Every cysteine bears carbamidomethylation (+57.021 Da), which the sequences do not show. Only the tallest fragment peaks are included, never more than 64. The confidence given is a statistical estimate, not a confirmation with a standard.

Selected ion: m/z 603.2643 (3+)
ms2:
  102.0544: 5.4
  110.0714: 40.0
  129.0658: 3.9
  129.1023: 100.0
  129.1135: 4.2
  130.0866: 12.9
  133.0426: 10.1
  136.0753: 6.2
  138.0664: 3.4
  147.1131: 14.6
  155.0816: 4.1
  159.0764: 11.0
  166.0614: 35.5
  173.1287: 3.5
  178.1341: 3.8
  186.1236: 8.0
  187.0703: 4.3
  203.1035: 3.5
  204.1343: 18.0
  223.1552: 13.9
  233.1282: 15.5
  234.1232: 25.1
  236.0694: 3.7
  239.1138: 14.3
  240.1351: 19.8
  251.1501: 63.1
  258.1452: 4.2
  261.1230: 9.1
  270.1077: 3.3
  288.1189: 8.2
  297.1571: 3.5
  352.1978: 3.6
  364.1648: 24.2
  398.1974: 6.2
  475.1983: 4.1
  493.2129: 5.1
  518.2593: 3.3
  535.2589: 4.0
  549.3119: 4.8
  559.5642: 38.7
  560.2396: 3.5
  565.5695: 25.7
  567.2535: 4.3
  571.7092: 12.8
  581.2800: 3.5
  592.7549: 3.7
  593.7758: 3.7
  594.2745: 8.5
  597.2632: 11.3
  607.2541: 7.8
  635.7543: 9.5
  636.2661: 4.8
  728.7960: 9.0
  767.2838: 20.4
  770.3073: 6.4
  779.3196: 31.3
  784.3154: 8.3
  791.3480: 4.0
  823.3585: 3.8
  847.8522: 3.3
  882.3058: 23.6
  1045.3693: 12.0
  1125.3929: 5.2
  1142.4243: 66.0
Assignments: 102.0544: immonium E, 110.0714: immonium H, 129.1023: y1-H2O, 130.0866: y1-NH3, 133.0426: immonium C(cam), 136.0753: immonium Y, 147.1131: y1, 159.0764: TG internal, 186.1236: y2-H2O, 187.0703: GE internal, 204.1343: y2, 223.1552: a2, 233.1282: PY-CO internal, 239.1138: HT internal, 240.1351: EK-H2O internal, 251.1501: b2, 258.1452: EK internal, 261.1230: PY internal, 270.1077: TGE-H2O internal, 288.1189: TGE internal, 352.1978: b3, 364.1648: y3, 475.1983: y4-H2O, 493.2129: y4, 518.2593: EKPY internal, 565.5695: y14 3+, 571.7092: y9 2+, 592.7549: b10-NH3 2+, 597.2632: prec-H2O 3+, 607.2541: y5, 635.7543: y10 2+, 728.7960: y12 2+, 767.2838: y6, 770.3073: y13-H2O 2+, 779.3196: y13 2+, 847.8522: y14 2+, 882.3058: y7, 1045.3693: y8, 1125.3929: y9-NH3, 1142.4243: y9
Match: IHTGEKPYDCNECGK [firm]
PTMs: only the fixed ones; Precursor error: +2.5 ppm; Intensity explained: 78%; Bonds covered: 13 of 14

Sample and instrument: Acquired with HCD fragmentation. Origin: chemical peptide synthesis.